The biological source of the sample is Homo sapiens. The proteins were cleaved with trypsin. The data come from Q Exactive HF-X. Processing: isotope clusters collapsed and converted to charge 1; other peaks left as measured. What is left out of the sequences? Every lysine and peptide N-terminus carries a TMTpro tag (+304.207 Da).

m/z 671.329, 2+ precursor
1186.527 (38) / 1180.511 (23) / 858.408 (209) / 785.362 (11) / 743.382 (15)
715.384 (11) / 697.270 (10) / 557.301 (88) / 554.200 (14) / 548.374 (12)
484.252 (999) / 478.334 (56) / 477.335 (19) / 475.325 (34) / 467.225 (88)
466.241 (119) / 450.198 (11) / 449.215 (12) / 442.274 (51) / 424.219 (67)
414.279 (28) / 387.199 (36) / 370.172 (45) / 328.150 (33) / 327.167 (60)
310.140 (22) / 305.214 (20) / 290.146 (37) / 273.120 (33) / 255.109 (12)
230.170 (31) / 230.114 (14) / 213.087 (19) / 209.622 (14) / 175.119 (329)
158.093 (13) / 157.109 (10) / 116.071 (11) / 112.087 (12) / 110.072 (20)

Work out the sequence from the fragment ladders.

With m/z 671.329 and charge 2+, the precursor has a neutral mass of 1340.643 Da.

y ladder, starting at 19.018 for water plus a proton, read from the C-terminus:
y1 175.119: +156.101 = R
y2 290.146: +115.027 = D
y3 387.199: +97.053 = P
y4 484.252: +97.053 = P
y6 785.362: +301.110 = possibly D + W
From the last y ion to the intact peptide (MH+): 556.29 = possibly D + H, after taking off the terminal +304.21

Reading from the N-terminal end, the b series starts at a proton (1.007):
b1 442.274: +441.267 = H with the terminal +304.21
b2 557.301: +115.027 = D
b3 743.382: +186.081 = W
b4 858.408: +115.026 = D

The peptide HDWDPPDR is the match, with a theoretical mass of 1340.643 Da.

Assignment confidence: very strong, 99%
Fragment assignments: 175.119 y1+ +R; 290.146 y2+ +D; 387.199 y3+ +P; 484.252 y4+ +P; 785.362 y6+ +WD; 442.274 b1+ +H; 557.301 b2+ +D; 743.382 b3+ +W; 858.408 b4+ +D; 157.109 y1-H2O+; 158.093 y1-NH3+; 273.120 y2-NH3+; 370.172 y3-NH3+; 466.241 y4-H2O+; 467.225 y4-NH3+; 414.279 a1+; 715.384 a3+; 213.087 internal DP; 310.140 internal DPP; 110.072 immonium H; 112.087 immonium R-NH3; 305.214 tag ion